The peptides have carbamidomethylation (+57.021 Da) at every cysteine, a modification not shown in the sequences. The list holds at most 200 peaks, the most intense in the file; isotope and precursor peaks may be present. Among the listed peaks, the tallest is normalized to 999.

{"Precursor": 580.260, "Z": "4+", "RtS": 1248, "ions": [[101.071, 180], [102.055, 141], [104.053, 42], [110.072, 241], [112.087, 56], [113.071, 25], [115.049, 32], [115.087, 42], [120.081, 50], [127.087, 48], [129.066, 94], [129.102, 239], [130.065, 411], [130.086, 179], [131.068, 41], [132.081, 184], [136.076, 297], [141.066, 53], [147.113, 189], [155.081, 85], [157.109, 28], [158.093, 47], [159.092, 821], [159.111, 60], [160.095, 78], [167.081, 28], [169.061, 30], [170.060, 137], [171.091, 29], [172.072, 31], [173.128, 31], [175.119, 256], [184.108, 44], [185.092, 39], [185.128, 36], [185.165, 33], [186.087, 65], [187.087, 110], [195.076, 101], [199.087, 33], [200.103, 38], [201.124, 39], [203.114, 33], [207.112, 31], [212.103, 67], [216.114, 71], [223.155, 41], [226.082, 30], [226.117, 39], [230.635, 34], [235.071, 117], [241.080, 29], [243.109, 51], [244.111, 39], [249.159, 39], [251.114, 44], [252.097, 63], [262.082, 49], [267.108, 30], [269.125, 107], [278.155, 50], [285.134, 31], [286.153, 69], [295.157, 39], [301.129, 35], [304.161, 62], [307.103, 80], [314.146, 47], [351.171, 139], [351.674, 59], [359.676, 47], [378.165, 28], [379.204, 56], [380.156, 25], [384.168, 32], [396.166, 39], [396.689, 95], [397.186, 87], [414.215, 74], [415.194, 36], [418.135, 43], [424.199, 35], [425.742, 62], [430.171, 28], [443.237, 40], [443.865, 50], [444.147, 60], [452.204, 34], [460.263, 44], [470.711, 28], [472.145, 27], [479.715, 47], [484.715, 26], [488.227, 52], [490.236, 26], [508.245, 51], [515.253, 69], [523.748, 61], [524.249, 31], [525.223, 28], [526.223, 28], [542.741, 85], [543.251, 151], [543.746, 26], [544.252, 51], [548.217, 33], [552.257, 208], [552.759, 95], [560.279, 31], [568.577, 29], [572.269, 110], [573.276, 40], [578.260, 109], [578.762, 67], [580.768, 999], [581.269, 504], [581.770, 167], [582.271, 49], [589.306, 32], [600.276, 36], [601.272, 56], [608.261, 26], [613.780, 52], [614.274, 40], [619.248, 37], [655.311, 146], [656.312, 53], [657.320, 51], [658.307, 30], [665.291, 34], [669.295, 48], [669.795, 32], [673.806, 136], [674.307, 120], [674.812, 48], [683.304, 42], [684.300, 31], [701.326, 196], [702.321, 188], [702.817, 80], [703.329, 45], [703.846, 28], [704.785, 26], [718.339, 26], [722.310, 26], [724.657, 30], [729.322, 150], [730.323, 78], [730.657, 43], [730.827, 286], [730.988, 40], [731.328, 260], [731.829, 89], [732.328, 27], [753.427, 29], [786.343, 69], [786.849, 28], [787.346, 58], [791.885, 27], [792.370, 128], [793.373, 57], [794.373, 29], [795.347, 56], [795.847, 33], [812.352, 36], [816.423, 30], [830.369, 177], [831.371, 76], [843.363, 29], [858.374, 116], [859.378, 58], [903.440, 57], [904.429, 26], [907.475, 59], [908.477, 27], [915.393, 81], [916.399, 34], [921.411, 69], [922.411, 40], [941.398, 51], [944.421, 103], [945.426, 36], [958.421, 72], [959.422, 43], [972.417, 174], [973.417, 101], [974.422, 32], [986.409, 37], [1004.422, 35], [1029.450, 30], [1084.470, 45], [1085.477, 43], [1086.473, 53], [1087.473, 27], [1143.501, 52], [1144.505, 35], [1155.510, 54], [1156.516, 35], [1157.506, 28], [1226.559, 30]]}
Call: GAEREWEGGWGGAQEEERER
Confidence: 99%
Elemental formula: C96H140N32O36 | Calculated mass: 2317.0108 Da | Matched intensity: 40% | Backbone bonds with an ion: 15 of 19 | Source protein: C-type lectin domain family 11 member A (CLEC11A, Q9Y240) | Position in protein: 24-43 | Protein's organism: Homo sapiens | Neutral mass: 2317.011 Da | Residues the ladder does not order: G1-A2, E3-E5, W10-G11
Labelled peaks: 101.071 [a2], 102.055 [immonium E], 112.087 [immonium R-NH3], 115.049 [internal GG], 129.066 [b2], 157.109 [y1-H2O], 158.093 [y1-NH3], 159.092 [immonium W], 160.095 [immonium W isotope], 175.119 [y1], 186.087 [internal GGA], 200.103 [internal AQ], 230.635 [y3++], 286.153 [y2-H2O], 295.157 [y4++], 301.129 [internal GGW], 304.161 [y2], 314.146 [internal GGAQ], 359.676 [y5++], 415.194 [y6-H2O++], 424.199 [y6++], 430.171 [internal WEGG], 443.237 [y3-NH3], 460.263 [y3], 479.715 [y7-NH3++], 488.227 [y7++], 515.253 [a5], 523.748 [y8++], 524.249 [y8++ isotope], 543.251 [b5], 544.252 [b5 isotope], 552.257 [y9++], 552.759 [y9++ isotope], 589.306 [y4], 601.272 [internal EREW], 608.261 [b11++], 665.291 [y11-NH3++], 673.806 [y11++], 674.307 [y11++ isotope], 674.812 [y11++ 2nd isotope], 701.326 [y5-NH3], 702.321 [y12++], 702.817 [y12++ isotope], 718.339 [y5], 722.310 [y13-NH3++], 730.827 [y13++], 731.328 [y13++ isotope], 731.829 [y13++ 2nd isotope], 732.328 [y13++ 3rd isotope], 786.343 [y14-H2O++], 786.849 [y14-H2O++ isotope], 795.347 [y14++], 795.847 [y14++ isotope], 830.369 [y6-NH3], 831.371 [y6-NH3 isotope], 858.374 [b7], 859.378 [b7 isotope], 915.393 [b8], 916.399 [b8 isotope], 944.421 [a9], 945.426 [a9 isotope], 958.421 [y7-NH3], 959.422 [y7-NH3 isotope], 972.417 [b9], 973.417 [b9 isotope], 974.422 [b9 2nd isotope], 1029.450 [y8-NH3], 1086.473 [y9-NH3], 1087.473 [y9-NH3 isotope], 1143.501 [y10-NH3], 1144.505 [y10-NH3 isotope]

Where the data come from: Sample organism: Homo sapiens. The digestion used trypsin. Peptides were fragmented with HCD.